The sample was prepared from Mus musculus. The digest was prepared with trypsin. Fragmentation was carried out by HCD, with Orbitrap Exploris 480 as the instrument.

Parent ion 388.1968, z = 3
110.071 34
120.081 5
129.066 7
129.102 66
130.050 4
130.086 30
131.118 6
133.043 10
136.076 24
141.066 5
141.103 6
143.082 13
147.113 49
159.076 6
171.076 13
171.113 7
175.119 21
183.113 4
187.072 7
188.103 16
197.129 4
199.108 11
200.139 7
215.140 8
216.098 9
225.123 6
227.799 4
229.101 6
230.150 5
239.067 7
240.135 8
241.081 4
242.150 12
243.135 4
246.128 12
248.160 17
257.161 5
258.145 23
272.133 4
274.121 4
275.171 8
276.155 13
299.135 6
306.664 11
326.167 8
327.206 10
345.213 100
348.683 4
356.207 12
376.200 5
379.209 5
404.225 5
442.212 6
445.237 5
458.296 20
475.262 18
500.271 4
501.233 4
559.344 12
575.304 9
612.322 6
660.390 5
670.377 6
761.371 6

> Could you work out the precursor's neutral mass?
With 1.00728 as the proton mass, (m/z − 1.00728) × 3 = 1161.569 Da.

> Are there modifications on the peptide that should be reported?
Yes, this peptide carries carbamidomethylation on C1.

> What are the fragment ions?
147.113 (y1), 276.155 (y2), 575.304 (y5), 761.371 (y7), 445.237 (y8^2+), 274.121 (b2), 129.102 (y1-H2O), 130.086 (y1-NH3), 258.145 (y2-H2O), 500.271 (y4-H2O), 442.212 (b4-NH3), 133.043 (a1), 246.128 (a2)

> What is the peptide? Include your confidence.
1. C(cam)LKGEGEIEK (99%)

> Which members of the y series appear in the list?
y1, y2, y5, y7 and y8.